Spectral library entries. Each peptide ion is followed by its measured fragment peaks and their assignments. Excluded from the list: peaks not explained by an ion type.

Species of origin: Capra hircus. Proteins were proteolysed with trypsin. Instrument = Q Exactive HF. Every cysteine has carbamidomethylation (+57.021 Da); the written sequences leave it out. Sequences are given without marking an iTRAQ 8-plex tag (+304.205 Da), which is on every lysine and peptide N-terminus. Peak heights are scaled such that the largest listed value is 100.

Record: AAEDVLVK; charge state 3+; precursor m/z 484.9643
102.06   4 (immonium E)
305.21   7 (cleaved tag)
316.11   4 (int AED)
348.25   3 (a1)
376.25   34 (b1)
419.29   2 (a2)
447.28   16 (b2)
451.31   49 (y1)
550.38   24 (y2)
576.32   11 (b3)
663.47   7 (y3)
673.34   2 (b4-H2O)
691.35   100 (b4)
762.43   6 (a5)
790.42   26 (b5)
903.50   2 (b6)
ID confidence: firm, 99%

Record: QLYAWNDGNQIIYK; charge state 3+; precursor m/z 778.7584
101.07   16 (immonium Q)
136.08   32 (immonium Y)
159.09   55 (immonium W)
172.07   7 (int GN)
230.08   14 (int ND)
243.11   7 (int NQ)
258.12   7 (int AW)
287.10   10 (int NDG)
300.13   4 (int GNQ)
301.13   5 (int WN)
305.21   19 (cleaved tag)
401.14   9 (int NDGN)
405.27   9 (a1)
433.27   100 (b1)
451.31   57 (y1)
518.36   17 (a2)
546.35   66 (b2)
614.38   78 (y2)
681.42   19 (a3)
709.41   68 (b3)
727.46   50 (y3)
752.46   8 (a4)
780.45   87 (b4)
840.54   13 (y4)
938.53   10 (a5)
966.53   19 (b5)
1080.57   11 (b6)
1195.60   7 (b7)
1252.62   4 (b8)
1253.63   5 (b8 13C)
1366.67   6 (b9)
ID confidence: firm, 99%

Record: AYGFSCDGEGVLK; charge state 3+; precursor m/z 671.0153
102.05   22 (immonium E)
129.10   32 (int GV-CO)
133.04   27 (immonium C(cam))
136.08   20 (immonium Y)
157.10   8 (int GV)
173.06   6 (int DG)
187.07   22 (int GE)
244.09   7 (int GEG)
276.07   13 (int CD)
282.70   6 (y2++)
305.21   25 (cleaved tag)
333.09   11 (int CDG)
348.25   10 (a1)
363.09   7 (int SCD)
376.25   90 (b1)
451.31   100 (y1)
511.32   14 (a2)
539.31   41 (b2)
564.40   81 (y2)
596.33   61 (b3)
663.47   6 (y3)
715.41   22 (a4)
720.49   20 (y4)
743.40   37 (b4)
802.44   6 (a5)
812.42   13 (b5-H2O)
830.43   17 (b5)
1105.49   12 (b7)
1162.51   6 (b8)
1163.52   7 (b8 13C)
1348.58   8 (b10)
ID confidence: firm, 99%

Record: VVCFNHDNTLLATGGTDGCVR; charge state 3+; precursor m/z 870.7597
110.07   100 (immonium H)
133.04   12 (immonium C(cam))
158.09   9 (y1-NH3)
175.12   59 (y1)
218.06   8 (int GC)
252.11   8 (int NH)
253.09   17 (int HD)
376.28   14 (a1)
404.28   76 (b1)
474.21   11 (y4-NH3)
491.24   93 (y4)
503.35   38 (b2)
531.28   16 (b6++)
579.78   8 (b7-H2O++)
580.27   13 (b7-NH3++)
588.79   65 (b7++)
637.30   12 (b8-NH3++)
645.81   33 (b8++)
663.37   23 (b3)
687.33   57 (b9-H2O++)
696.34   22 (b9++)
810.44   16 (b4)
821.35   31 (y8)
922.40   37 (y9)
924.49   42 (b5)
993.44   60 (y10)
1106.53   40 (y11)
1219.60   17 (y12)
1320.66   8 (y13)
ID confidence: firm, 99%